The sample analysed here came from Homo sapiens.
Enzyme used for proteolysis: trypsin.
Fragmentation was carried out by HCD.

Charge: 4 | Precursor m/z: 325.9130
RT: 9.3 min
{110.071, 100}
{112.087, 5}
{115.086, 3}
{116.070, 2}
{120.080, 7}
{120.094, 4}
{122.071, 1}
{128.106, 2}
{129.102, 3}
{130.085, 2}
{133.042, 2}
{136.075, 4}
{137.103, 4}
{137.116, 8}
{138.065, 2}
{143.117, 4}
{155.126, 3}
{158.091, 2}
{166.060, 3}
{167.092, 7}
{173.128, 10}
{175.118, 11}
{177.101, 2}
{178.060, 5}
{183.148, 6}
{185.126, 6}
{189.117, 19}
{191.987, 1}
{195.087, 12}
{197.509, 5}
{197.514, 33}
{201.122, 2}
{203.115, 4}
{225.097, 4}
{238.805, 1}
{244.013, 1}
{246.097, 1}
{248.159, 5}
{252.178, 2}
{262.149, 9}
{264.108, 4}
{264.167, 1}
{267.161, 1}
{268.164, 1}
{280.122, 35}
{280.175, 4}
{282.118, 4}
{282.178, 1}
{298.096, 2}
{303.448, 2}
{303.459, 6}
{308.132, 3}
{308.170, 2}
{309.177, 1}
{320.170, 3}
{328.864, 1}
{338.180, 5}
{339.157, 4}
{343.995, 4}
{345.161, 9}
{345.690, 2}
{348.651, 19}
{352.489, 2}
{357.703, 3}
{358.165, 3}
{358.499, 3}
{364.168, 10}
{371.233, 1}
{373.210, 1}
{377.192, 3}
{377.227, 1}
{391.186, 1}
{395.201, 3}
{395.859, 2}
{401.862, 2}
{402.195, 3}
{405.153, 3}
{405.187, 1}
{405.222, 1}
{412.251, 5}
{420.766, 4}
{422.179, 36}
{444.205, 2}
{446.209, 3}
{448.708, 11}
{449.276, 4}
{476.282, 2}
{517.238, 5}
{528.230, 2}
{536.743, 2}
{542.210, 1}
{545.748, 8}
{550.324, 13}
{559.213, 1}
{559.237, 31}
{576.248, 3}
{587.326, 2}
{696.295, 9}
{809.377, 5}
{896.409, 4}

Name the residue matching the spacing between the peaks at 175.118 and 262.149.
The difference is 87.031, which corresponds to serine (S), residue mass 87.032.

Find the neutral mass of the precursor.
1299.623 Da, where the mass equals 4 times (m/z − 1.00728).

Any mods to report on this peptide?
Yes, the following: carbamidomethylation on C9.

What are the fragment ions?
imm(H) 110.071
y3 422.179
y4 2+ 280.122
y4 559.237
y5 2+ 348.651
internal-GH 195.087
y1 175.118
y7 2+ 448.708
y9 3+ 364.168
internal-SL-CO 173.128
y8 3+ 345.161
y5 696.295
y2 262.149
y9 2+ 545.748
internal-GH-CO 167.092
a2 183.148
y6 809.377
internal-HSL 338.180
y8 2+ 517.238
imm(R-NH3) 112.087
b4 2+ 203.115
y7 896.409
internal-GHS-H2O 264.108
internal-GHS 282.118
internal-HS 225.097
internal-HSL-H2O 320.170
y3-NH3 405.153
internal-LGHS 395.201
internal-SL 201.122
y10 3+ 401.862
b6-H2O 587.326
imm(C(cam)) 133.042
y9-H2O 2+ 536.743
y1-NH3 158.091
internal-HC[Carbamidomethyl] 298.096
internal-LGH 308.170
b3 268.164
a4 377.227
b4 405.222
y4-NH3 542.210

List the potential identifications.
* PLGHSLHHC[Carbamidomethyl]SR	0.99

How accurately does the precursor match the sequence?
-2.0 ppm, based on a calculated m/z of 325.9136.

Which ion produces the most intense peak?
m/z 110.071 corresponds to imm(H), i.e. the immonium ion of histidine.

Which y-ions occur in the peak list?
y1, y2, y3, y4, y5, y6, y7, y8, y9 and y10.